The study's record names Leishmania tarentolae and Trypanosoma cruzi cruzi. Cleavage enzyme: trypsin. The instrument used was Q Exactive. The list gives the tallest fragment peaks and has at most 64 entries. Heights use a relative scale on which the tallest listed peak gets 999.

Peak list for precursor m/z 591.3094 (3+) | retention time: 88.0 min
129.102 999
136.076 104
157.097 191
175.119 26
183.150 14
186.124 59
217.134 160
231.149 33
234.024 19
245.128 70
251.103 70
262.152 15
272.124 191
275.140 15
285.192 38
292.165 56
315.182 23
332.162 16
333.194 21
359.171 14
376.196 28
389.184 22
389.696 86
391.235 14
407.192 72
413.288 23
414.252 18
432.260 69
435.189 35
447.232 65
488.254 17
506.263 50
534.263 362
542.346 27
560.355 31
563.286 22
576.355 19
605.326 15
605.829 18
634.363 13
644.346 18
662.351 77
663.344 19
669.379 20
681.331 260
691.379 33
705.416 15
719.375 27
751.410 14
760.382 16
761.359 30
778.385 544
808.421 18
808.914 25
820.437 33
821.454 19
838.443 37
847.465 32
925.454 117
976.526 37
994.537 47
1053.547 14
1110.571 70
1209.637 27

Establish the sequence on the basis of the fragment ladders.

The precursor ion at m/z 591.3094 carries charge 3+, so its neutral mass is 1770.906 Da.

Start at 19.018 (water plus a proton) and follow the y series from the C-terminus:
y1 175.119: +156.101 = R
y2 262.152: +87.033 = S
y3 376.196: +114.044 = N
y4 447.232: +71.036 = A
y5 534.263: +87.031 = S
y6 681.331: +147.068 = F
y7 778.385: +97.054 = P
y8 925.454: +147.069 = F
y9 1053.547: +128.093 = K
y10 1110.571: +57.024 = G
y11 1209.637: +99.066 = V
Beyond the last y ion, up to the whole peptide (MH+): 562.28 = a gap, left open

Reading the b ions from the N-terminus, with a proton (1.007) as the start:
b(n) 157.097: +156.090 = a mass that would fit R, or G + V
b(n) 272.124: +115.027 = D
b(n) 435.189: +163.065 = Y
b(n) 563.286: +128.097 = K
b(n) 662.351: +99.065 = V
b(n) 719.375: +57.024 = G
b(n) 847.465: +128.090 = K
b(n) 994.537: +147.072 = F

Putting the steps together: (156.090 Da)DYKVGKFPFSANSR. This is not a full sequence.

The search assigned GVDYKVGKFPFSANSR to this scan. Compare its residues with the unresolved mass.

156.090 Da is GV, whose residues add up to 156.090.
Its calculated mass is 1770.905 Da, and the precursor gives 1770.906.

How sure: very high
Annotation:
mz,ion
129.102,a2+
136.076,imm(Y)
157.097,b2+
175.119,y1+
186.124,internal GK
245.128,y2-NH3+
262.152,y2+
272.124,b3+
285.192,internal KVG
292.165,internal YK
332.162,y6-H2O++
333.194,internal GKF
359.171,y3-NH3+
376.196,y3+
389.696,y7++
391.235,internal YKV
407.192,a4+
413.288,internal KVGK
432.260,internal VGKF
435.189,b4+
447.232,y4+
506.263,internal VDYK
534.263,y5+
563.286,b5+
605.326,y11++
605.829,y11++ isotope
644.346,b6-H2O+
662.351,b6+
663.344,b12++
681.331,y6+
691.379,a7+
719.375,b7+
760.382,y7-H2O+
761.359,y7-NH3+
778.385,y7+
808.421,y14++
847.465,b8+
925.454,y8+
976.526,b9-H2O+
994.537,b9+
1053.547,y9+
1110.571,y10+
1209.637,y11+